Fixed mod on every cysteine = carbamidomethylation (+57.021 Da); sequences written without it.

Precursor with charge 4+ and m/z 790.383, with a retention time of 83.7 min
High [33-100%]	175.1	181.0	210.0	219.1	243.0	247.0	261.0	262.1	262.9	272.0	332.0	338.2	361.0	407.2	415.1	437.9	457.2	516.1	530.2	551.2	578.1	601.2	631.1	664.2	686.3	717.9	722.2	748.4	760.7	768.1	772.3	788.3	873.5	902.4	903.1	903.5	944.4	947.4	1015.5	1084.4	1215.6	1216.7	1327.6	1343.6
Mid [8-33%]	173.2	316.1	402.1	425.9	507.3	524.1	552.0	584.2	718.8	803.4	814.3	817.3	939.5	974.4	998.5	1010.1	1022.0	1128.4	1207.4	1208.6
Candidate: FVDTDIWNQYLEYQQSLLNESDGKPR
Confidence: 0.90
Mods: none | Formula: C141H208N36O47 | Calculated monoisotopic mass: 3157.4993 Da | Stretches of unproven order: F1-V2, D3-D5, I6-N8, Q9-Q14, E20-D22, G23-K24
Marked peaks: [(175.1, "y1"), (219.1, "a2"), (247.0, "b2"), (272.0, "y2"), (457.2, "y4"), (578.1, "b5"), (788.3, "y7"), (902.4, "y8"), (1015.5, "y9"), (1084.4, "y18^2"), (1128.4, "y10"), (1215.6, "y11"), (1343.6, "y12")]

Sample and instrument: Proteins were subjected to digestion with trypsin. Method used for fragmentation: HCD. Low-resolution MS/MS; allow 0.5 m/z on fragment masses.